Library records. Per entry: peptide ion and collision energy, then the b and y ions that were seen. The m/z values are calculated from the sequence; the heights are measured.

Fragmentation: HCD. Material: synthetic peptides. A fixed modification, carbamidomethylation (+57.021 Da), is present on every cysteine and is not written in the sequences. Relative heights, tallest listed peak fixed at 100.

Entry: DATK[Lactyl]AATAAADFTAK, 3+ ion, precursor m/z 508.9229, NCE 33
147.113	23	y1
187.071	29	b2
218.150	26	y2
288.119	4	b3
319.198	31	y3
466.266	42	y4
488.235	9	b4
559.272	25	b5
581.293	54	y5
630.309	13	b6
652.330	100	y6
705.367	4	y14^2
723.367	86	y7
731.357	8	b7
794.404	38	y8
802.394	4	b8
895.452	15	y9
966.489	5	y10
1037.526	6	y11

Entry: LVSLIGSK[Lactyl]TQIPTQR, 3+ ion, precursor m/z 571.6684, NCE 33
175.119	11	y1
213.160	16	b2
251.143	11	y4^2
300.192	8	b3
303.178	3	y2
404.225	7	y3
413.276	7	b4
501.278	100	y4
526.360	4	b5
614.362	20	y5
670.413	1	b7
742.421	15	y6
800.457	1	y14^2
843.468	18	y7
1043.584	2	y8
1130.616	2	y9
1187.638	11	y10
1300.722	2	y11

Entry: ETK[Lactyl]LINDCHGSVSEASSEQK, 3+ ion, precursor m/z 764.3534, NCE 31
138.089	1	y2^2
147.113	100	y1
231.098	17	b2
275.171	52	y2
404.214	13	y3
431.214	50	b3
491.246	31	y4
544.298	40	b4
554.759	3	y11^2
578.278	49	y5
623.289	28	y12^2
649.315	64	y6
757.351	3	b13^2
778.358	13	y7
865.390	84	y8
900.907	20	b16^2
964.458	14	y9
1051.490	40	y10
1108.512	47	y11
1245.571	26	y12
1327.595	4	b11

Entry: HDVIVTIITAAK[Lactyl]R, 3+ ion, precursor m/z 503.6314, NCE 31
175.119	30	y1
233.126	2	b4^2
253.093	9	b2
259.158	2	y4^2
282.661	2	b5^2
309.682	3	y5^2
333.184	8	b6^2
352.162	15	b3
366.224	4	y6^2
375.235	5	y2
389.727	3	b7^2
422.766	1	y7^2
446.269	34	b8^2
446.272	34	y3
465.246	22	b4
473.290	2	y8^2
496.792	3	b9^2
517.309	42	y4
564.314	20	b5
618.357	100	y5
665.362	24	b6
731.441	32	y6
778.446	18	b7
844.525	4	y7
891.530	3	b8
945.573	1	y8
992.578	1	b9
1134.652	1	b11